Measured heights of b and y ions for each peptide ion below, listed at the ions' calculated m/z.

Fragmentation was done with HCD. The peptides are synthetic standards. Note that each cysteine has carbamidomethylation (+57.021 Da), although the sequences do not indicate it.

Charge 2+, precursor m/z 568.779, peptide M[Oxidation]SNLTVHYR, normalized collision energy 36
175.119 26 y1
235.075 45 b2
287.658 1 y4++
338.182 43 y2
349.118 26 b3
394.724 2 y6++
451.746 1 y7++
462.202 6 b4
475.241 61 y3
495.262 2 y8++
574.310 50 y4
675.357 100 y5
788.441 41 y6
902.484 43 y7
989.516 26 y8

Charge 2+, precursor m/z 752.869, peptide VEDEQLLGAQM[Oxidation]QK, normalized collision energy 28
147.113 6 y1
229.118 17 b2
275.171 4 y2
344.145 15 b3
422.207 11 y3
473.188 11 b4
550.265 11 y4
581.300 2 y10++
601.246 11 b5
621.302 11 y5
678.324 100 y6
714.330 20 b6
791.408 65 y7
827.415 9 b7
904.492 31 y8
1032.551 11 y9
1161.593 7 y10
1276.620 11 y11

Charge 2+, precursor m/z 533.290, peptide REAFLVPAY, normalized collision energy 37
182.081 20 y1
253.118 18 y2
286.151 1 b2
350.171 51 y3
357.188 2 b3
449.239 1 y4
504.257 20 b4
617.341 88 b5
716.409 100 b6
813.462 1 b7
884.499 10 b8

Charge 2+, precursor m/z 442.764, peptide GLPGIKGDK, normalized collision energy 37
147.113 19 y1
171.113 15 b2
262.140 5 y2
268.166 24 b3
309.184 6 y6++
319.161 41 y3
325.187 2 b4
357.711 100 y7++
447.256 36 y4
560.340 17 y5
617.362 80 y6
714.414 56 y7

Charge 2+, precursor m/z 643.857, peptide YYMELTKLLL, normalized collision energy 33
132.102 23 y1
245.186 22 y2
327.134 100 b2
358.270 3 y3
458.174 9 b3
486.365 27 y4
587.217 13 b4
587.413 28 y5
700.301 10 b5
700.497 22 y6
801.349 9 b6
929.444 12 b7
960.580 33 y8
1042.528 47 b8
1123.643 5 y9
1155.612 6 b9

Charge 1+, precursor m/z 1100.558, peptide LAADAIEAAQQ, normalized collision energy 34
147.076 16 y1
185.128 51 b2
256.166 27 b3
275.135 18 y2
346.172 7 y3
371.193 95 b4
417.209 4 y4
442.230 100 b5
546.252 2 y5
555.314 13 b6
684.356 13 b7
755.393 7 b8
826.430 2 b9

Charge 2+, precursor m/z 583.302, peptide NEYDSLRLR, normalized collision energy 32
175.119 34 y1
244.093 34 b2
288.203 10 y2
322.714 100 y5++
380.227 11 y6++
461.759 44 y7++
526.280 8 y8++
644.420 12 y5
759.447 10 y6
878.400 19 b7
922.510 14 y7
991.484 8 b8